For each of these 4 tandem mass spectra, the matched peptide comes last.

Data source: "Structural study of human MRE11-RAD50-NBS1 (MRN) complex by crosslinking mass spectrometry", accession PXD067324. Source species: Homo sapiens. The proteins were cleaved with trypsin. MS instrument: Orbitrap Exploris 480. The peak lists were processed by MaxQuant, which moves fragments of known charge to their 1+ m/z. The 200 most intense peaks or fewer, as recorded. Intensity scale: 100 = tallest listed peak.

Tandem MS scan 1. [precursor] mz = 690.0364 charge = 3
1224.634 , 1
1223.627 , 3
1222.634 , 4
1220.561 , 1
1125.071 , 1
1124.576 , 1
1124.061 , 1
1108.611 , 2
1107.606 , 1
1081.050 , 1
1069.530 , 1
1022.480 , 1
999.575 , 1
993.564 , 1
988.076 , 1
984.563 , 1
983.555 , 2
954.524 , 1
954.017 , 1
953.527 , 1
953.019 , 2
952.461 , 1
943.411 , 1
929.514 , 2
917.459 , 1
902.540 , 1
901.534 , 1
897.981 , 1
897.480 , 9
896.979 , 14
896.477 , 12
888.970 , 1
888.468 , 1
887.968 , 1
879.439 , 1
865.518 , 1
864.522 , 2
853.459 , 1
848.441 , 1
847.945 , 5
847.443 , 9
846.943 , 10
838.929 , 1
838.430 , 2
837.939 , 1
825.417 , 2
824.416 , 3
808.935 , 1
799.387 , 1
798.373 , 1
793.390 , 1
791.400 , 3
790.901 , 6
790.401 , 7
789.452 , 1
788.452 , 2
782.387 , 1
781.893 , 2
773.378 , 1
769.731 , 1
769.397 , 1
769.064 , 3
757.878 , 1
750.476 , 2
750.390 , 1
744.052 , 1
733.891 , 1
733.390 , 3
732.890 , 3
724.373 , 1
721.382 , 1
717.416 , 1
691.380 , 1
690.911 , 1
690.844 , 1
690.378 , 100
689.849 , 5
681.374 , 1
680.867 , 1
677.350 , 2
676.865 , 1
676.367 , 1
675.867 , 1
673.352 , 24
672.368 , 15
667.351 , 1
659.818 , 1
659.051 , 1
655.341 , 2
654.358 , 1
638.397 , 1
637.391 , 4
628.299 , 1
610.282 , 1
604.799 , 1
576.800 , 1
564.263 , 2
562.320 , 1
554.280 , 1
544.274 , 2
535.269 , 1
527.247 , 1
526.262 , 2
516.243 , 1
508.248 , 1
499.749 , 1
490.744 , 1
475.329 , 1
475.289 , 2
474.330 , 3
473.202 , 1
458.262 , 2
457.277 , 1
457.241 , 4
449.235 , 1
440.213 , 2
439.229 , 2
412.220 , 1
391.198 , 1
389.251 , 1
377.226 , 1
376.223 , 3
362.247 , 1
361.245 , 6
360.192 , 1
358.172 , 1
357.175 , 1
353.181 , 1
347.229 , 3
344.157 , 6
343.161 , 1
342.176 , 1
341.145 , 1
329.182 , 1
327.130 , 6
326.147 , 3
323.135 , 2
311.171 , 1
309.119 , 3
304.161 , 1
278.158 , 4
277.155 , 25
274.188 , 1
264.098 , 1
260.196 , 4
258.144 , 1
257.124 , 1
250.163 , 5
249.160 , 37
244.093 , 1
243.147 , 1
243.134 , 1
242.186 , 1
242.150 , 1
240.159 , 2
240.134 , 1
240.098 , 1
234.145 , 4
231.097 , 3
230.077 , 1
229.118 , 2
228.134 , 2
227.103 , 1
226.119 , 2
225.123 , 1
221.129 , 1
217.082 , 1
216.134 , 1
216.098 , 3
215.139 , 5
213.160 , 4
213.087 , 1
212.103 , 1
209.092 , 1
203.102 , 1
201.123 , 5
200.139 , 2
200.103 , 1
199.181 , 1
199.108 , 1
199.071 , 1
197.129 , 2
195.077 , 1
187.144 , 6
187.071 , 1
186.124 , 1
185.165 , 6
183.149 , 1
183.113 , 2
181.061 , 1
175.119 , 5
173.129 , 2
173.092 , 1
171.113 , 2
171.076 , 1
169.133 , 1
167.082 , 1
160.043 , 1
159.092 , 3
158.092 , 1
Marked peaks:
ion	m/z
y2 +IK	260.196
y3 +T	361.245
y4 +I	474.330
y5 +Y	637.391
y6 +L	750.476
y7 +N	864.522
y8 +E	993.564
y9 +N	1107.606
y10 +D	1222.634
y11(2+) +K	675.867
y12(2+) +N	732.890
y13(2+) +D	790.401
y14(2+) +I	846.943
y15(2+) +V	896.477
y16(2+) +L	953.019
b2 +YL	277.155
b3 +V	376.223
b11(2+)	659.818
y2-H2O	242.186
y11-NH3(2+)	667.351
y12-NH3(2+)	724.373
y13-NH3(2+)	781.893
y14-H2O(2+)	837.939
y14-NH3(2+)	838.430
y15-NH3(2+)	887.968
a2	249.160
int IDN	343.161
int ENL	357.175
int DNK	358.172
int NLY	391.198
int DNKD	473.202
a2+i	250.163
b2+i	278.158
y3+i	362.247
b3+i	377.226
y4+i	475.329
y5+i	638.397
y11(2+)+i	676.367
y11(2+)+2i	676.865
y12(2+)+i	733.390
y12(2+)+2i	733.891
y13(2+)+i	790.901
y13(2+)+2i	791.400
y14-NH3(2+)+i	838.929
y14(2+)+i	847.443
y14(2+)+2i	847.945
y14(2+)+3i	848.441
y15-NH3(2+)+i	888.468
y15-NH3(2+)+2i	888.970
y15(2+)+i	896.979
y15(2+)+2i	897.480
y15(2+)+3i	897.981
y16(2+)+i	953.527
y9+i	1108.611
y10+i	1223.627
y10+2i	1224.634
Plausible peptides: {"YLVIDNKDNENLYITIK": "99%"}
PTMs: none
Theoretical neutral mass: 2067.0888 Da
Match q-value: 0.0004
Protein: Serine-protein kinase ATM (ATM, Q13315)

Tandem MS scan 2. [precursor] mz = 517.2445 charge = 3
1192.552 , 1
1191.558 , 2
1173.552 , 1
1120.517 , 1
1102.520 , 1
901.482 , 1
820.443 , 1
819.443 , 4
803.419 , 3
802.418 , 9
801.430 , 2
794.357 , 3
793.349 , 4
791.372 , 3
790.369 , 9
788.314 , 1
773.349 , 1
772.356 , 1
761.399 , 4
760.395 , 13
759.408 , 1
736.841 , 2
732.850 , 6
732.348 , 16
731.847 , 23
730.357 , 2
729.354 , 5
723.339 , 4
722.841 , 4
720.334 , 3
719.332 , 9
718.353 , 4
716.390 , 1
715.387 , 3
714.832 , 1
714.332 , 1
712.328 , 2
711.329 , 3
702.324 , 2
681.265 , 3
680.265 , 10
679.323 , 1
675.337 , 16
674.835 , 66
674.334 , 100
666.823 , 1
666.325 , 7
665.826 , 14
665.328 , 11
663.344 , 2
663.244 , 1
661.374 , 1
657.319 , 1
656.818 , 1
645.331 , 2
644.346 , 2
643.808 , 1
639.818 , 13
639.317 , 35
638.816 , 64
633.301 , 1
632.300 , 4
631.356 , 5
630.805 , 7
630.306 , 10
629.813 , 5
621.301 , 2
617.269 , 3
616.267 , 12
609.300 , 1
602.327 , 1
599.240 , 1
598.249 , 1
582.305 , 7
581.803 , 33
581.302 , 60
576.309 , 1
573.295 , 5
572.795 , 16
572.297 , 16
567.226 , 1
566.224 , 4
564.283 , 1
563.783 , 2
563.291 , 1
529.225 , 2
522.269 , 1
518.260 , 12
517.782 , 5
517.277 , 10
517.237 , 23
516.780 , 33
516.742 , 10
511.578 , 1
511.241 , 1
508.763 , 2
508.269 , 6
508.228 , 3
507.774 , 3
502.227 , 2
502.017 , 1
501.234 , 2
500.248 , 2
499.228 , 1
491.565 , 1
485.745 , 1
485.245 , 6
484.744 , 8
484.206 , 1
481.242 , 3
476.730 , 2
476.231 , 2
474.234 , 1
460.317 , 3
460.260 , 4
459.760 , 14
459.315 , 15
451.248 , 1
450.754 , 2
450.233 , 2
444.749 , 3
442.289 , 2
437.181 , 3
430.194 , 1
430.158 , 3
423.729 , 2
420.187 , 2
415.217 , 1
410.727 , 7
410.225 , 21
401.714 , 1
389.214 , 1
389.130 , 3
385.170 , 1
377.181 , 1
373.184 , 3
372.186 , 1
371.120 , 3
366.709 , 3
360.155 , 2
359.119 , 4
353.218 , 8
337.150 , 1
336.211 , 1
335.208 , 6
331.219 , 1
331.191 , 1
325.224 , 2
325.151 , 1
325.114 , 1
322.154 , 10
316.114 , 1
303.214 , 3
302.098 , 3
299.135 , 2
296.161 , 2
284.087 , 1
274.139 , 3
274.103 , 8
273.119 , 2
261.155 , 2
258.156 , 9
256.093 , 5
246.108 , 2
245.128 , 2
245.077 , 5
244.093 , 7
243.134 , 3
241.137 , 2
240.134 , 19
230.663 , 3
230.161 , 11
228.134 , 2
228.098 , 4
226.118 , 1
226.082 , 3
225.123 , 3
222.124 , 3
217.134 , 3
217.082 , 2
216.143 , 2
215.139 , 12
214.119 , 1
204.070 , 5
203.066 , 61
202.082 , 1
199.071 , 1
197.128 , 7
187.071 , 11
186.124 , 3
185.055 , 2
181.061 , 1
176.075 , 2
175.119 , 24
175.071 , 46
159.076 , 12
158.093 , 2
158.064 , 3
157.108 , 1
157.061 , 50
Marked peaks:
ion	m/z
y1 +R	175.119
y2 +R	331.219
y3 +K	459.315
y3(2+)	230.161
y5 +SD	661.374
y5(2+)	331.191
y6(2+) +A	366.709
y7 +S	819.443
y7(2+)	410.225
y8(2+) +V	459.760
y10(2+) +EN	581.302
y11(2+) +D	638.816
y12(2+) +A	674.334
y13(2+) +D	731.847
b2 +SD	203.066
b3 +A	274.103
b4 +D	389.130
y1-H2O	157.108
y1-NH3	158.093
y3-NH3	442.289
y5-NH3	644.346
y6-NH3	715.387
y7-H2O	801.430
y7-NH3	802.418
y7-NH3(2+)	401.714
y8-NH3	901.482
y8-H2O(2+)	450.754
y8-NH3(2+)	451.248
y9-H2O(2+)	507.774
y9-NH3(2+)	508.269
y10-H2O(2+)	572.297
y11-H2O(2+)	629.813
y11-NH3(2+)	630.306
y12-H2O(2+)	665.328
y12-NH3(2+)	665.826
y13-H2O(2+)	722.841
y13-NH3(2+)	723.339
b2-H2O	185.055
b3-H2O	256.093
b4-H2O	371.120
a2	175.071
a3	246.108
prec-H2O(3+)	511.241
int SA	159.076
int NV-CO	186.124
int DA	187.071
int NV	214.119
int DE-CO	217.082
int EN-H2O	226.082
int EN	244.093
int DE	245.077
int DAD	302.098
int ADE	316.114
int DEN	359.119
int NVSA	372.186
int ADEN	430.158
int ENVS	430.194
a2+i	176.075
b2+i	204.070
y3(2+)+i	230.663
y7(2+)+i	410.727
y8(2+)+i	460.260
y3+i	460.317
prec-H2O(3+)+i	511.578
y10-H2O(2+)+i	572.795
y10-H2O(2+)+2i	573.295
y10(2+)+i	581.803
y10(2+)+2i	582.305
y11-NH3(2+)+i	630.805
y11(2+)+i	639.317
y11(2+)+2i	639.818
y12-NH3(2+)+i	666.325
y12-NH3(2+)+2i	666.823
y12(2+)+i	674.835
y12(2+)+2i	675.337
y6-NH3+i	716.390
y13(2+)+i	732.348
y13(2+)+2i	732.850
y7-NH3+i	803.419
y7+i	820.443
Plausible peptides: {"SDADENVSASDKRR": "99%"}
PTMs: none
Theoretical neutral mass: 1548.7128 Da
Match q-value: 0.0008
Protein: DNA repair protein RAD50 (RAD50, Q92878)

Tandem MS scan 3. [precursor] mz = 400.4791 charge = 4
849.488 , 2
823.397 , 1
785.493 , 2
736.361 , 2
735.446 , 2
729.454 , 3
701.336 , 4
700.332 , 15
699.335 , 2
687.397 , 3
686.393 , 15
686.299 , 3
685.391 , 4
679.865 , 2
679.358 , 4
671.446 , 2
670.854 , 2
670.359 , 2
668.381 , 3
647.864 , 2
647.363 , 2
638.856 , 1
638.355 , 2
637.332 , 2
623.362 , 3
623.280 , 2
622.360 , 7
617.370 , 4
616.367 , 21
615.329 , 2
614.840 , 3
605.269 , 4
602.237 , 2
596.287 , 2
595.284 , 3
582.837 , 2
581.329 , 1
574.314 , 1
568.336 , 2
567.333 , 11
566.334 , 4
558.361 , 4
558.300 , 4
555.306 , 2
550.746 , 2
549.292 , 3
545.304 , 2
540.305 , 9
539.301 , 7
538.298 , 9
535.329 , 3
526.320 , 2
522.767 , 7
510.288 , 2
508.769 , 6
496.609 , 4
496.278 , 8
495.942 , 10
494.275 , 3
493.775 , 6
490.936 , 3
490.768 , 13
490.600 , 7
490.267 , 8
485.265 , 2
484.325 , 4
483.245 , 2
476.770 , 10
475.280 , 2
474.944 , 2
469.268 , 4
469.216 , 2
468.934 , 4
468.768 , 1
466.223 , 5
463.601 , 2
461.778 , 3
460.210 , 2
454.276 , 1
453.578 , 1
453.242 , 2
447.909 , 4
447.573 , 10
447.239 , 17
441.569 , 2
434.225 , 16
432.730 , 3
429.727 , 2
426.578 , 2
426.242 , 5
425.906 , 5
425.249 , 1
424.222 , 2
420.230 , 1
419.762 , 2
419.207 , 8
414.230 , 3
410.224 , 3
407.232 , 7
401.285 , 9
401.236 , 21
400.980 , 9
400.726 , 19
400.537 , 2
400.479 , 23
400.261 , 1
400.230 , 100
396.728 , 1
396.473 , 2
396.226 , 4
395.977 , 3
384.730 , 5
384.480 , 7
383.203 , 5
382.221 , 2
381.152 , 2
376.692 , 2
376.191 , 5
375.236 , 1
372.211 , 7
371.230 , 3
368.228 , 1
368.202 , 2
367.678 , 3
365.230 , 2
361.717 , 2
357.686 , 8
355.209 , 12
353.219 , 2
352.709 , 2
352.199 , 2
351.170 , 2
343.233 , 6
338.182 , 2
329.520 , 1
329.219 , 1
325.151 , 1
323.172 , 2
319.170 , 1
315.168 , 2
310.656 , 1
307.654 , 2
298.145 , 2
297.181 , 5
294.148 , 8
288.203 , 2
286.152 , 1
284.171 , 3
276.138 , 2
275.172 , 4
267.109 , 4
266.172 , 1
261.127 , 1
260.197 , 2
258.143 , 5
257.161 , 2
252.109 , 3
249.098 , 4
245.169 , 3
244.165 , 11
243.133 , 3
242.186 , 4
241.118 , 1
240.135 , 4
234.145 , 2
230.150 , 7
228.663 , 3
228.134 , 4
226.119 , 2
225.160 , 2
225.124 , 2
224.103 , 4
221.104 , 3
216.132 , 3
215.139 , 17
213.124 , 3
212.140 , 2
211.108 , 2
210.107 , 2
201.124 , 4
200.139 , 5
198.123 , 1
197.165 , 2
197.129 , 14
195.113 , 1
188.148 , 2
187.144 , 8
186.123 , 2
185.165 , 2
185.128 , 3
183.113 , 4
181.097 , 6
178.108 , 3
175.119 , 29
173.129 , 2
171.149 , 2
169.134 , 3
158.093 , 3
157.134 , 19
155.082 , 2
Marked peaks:
ion	m/z
y2 +M(ox)K	294.148
y3 +I	407.232
y4 +K	535.329
y5 +S	622.360
y6 +L	735.446
y6(2+)	368.228
y7 +N	849.488
y7(2+)	425.249
y8(2+) +H	493.775
y8(3+)	329.520
y9(2+) +E	558.300
y10(2+) +I	614.840
y10(3+)	410.224
y11(2+) +E	679.358
y11(3+)	453.242
y12(3+) +K	495.942
y12(4+)	372.211
b2 +LK	242.186
b3 +E	371.230
b7(2+)	432.730
y2-CH4SO	230.150
y2-H2O	276.138
y5-CH4SO	558.361
y6-CH4SO	671.446
y7-CH4SO	785.493
y8-CH4SO(2+)	461.778
y8-NH3(2+)	485.265
y9-H2O(2+)	549.292
y10-CH4SO(2+)	582.837
y11-CH4SO(2+)	647.363
y11-H2O(2+)	670.359
y11-NH3(2+)	670.854
b2-NH3	225.160
b3-H2O	353.219
b4-NH3(2+)	234.145
b7-NH3(2+)	424.222
a3	343.233
prec-CH4SO(4+)	384.480
prec-H2O(4+)	395.977
prec-NH3(4+)	396.226
prec(4+)	400.479
prec-CH4SO(4+)+i	384.730
prec-NH3(4+)+i	396.473
prec(4+)+i	400.726
prec(4+)+2i	400.980
y11(3+)+i	453.578
y8(2+)+i	494.275
y12(3+)+i	496.278
y12(3+)+2i	496.609
y5+i	623.362
y11-CH4SO(2+)+i	647.864
y11(2+)+i	679.865
Plausible peptides: {"LKEIEHNLSKIM(ox)K": "90%"}
PTMs: oxidation on M12
Theoretical neutral mass: 1597.8862 Da
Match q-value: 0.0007
Protein: DNA repair protein RAD50 (RAD50, Q92878)

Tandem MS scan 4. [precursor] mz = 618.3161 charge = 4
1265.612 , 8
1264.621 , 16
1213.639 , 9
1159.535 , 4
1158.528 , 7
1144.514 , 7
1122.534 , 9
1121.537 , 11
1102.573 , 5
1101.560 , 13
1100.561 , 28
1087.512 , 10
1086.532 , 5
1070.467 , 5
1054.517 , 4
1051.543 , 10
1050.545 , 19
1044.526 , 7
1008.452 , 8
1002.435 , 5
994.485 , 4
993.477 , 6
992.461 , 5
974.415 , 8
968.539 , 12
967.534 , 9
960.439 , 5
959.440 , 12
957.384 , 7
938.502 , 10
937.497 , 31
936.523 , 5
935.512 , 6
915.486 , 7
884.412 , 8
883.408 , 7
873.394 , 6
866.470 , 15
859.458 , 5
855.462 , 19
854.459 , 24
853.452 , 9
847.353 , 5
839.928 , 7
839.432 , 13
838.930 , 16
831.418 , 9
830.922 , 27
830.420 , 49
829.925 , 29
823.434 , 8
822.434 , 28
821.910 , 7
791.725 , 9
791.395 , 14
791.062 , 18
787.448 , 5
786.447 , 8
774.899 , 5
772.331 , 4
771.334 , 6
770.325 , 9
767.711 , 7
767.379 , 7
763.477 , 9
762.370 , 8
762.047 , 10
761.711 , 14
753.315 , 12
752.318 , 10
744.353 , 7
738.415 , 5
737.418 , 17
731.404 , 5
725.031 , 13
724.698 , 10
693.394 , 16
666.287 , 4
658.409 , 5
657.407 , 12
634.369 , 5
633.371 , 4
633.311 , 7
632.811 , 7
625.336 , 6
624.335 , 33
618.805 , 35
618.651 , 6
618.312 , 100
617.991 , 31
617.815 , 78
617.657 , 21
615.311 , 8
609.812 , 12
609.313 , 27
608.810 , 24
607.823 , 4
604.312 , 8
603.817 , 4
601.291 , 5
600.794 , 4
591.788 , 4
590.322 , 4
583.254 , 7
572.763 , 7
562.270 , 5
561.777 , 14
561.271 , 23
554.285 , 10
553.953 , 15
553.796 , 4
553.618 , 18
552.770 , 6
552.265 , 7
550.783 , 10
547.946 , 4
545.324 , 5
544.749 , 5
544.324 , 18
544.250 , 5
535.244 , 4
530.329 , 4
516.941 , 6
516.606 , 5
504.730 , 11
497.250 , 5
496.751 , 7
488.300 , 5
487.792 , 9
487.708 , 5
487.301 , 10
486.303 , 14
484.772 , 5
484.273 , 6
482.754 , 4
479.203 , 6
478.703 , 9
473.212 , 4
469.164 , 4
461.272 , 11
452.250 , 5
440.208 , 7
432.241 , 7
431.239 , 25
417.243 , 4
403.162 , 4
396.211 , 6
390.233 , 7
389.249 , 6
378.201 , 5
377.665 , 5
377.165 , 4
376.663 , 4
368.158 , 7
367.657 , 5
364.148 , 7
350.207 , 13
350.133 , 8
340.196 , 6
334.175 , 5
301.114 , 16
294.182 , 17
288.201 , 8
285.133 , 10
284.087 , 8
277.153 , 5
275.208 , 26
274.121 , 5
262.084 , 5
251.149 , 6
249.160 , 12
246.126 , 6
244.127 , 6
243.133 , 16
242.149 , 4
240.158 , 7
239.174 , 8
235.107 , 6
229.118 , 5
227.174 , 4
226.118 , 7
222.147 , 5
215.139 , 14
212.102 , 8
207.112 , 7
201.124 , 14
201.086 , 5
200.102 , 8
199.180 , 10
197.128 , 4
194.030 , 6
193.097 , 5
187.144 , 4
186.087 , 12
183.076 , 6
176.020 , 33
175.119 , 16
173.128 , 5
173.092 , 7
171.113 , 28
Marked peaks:
ion	m/z
y2 +KK	275.208
y3 +D	390.233
y4 +A	461.272
y5 +Y	624.335
y6 +I	737.418
y8 +AE	937.497
y9 +Y	1100.561
y9(2+)	550.783
y10 +L	1213.639
y19(3+)	724.698
y21(3+) +AQ	791.062
b2 +VA	171.113
b11	1144.514
b11(2+)	572.763
b14(2+) +LLY	767.379
prec(4+)	618.312
int YAD	350.133
int YAE	364.148
y5+i	625.336
y19(3+)+i	725.031
y6+i	738.415
y21(3+)+i	791.395
y21(3+)+2i	791.725
y8+i	938.502
y9+i	1101.560
y9+2i	1102.573
Plausible peptides: {"VAQSC(cam)AAHFTALLYAEIYADKK": "99%"}
PTMs: carbamidomethylation on C5
Theoretical neutral mass: 2469.2362 Da
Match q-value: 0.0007
Protein: Serine-protein kinase ATM (ATM, Q13315)